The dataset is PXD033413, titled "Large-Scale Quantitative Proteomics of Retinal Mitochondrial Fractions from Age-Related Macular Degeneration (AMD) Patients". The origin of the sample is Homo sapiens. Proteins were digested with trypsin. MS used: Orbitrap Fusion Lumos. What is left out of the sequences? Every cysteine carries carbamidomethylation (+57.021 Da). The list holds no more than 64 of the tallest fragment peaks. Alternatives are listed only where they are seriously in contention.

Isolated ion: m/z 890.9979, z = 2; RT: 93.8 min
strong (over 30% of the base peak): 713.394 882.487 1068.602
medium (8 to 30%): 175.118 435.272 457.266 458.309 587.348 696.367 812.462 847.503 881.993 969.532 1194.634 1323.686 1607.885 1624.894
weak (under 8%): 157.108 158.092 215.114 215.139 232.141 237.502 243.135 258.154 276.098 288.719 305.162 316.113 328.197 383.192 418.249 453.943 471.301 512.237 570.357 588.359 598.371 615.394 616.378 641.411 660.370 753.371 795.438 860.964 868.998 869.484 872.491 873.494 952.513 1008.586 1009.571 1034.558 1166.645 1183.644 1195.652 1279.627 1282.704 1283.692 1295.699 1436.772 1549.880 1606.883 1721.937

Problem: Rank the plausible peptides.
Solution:
#1 RTGAIVDVPVGEELLGR	firm

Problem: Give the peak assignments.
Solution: y1 at 175.118, y2 at 232.141, y4 at 458.309, y5 at 587.348, y8 at 872.491, y9 at 969.532, y10 at 1068.602, y11 at 1183.644, y12 at 1282.704, y16 at 1624.894, b2 at 258.154, b6 at 598.371, b7 at 713.394, b8 at 812.462, b10 at 1008.586, b12 at 1194.634, b13 at 1323.686, b14 at 1436.772, b15 at 1549.880, b16 at 1606.883, y1-H2O at 157.108, y1-NH3 at 158.092, y2-NH3 at 215.114, y3-NH3 at 328.197, y9-NH3 at 952.513, y16-NH3 at 1607.885, b7-NH3 at 696.367, b8-NH3 at 795.438, a13 at 1295.699, precursor-H2O^2 at 881.993, precursor-NH3^2 at 882.487, internal EL-CO at 215.139, internal EL at 243.135, internal GEE at 316.113, internal PVGE at 383.192, internal PVGEE at 512.237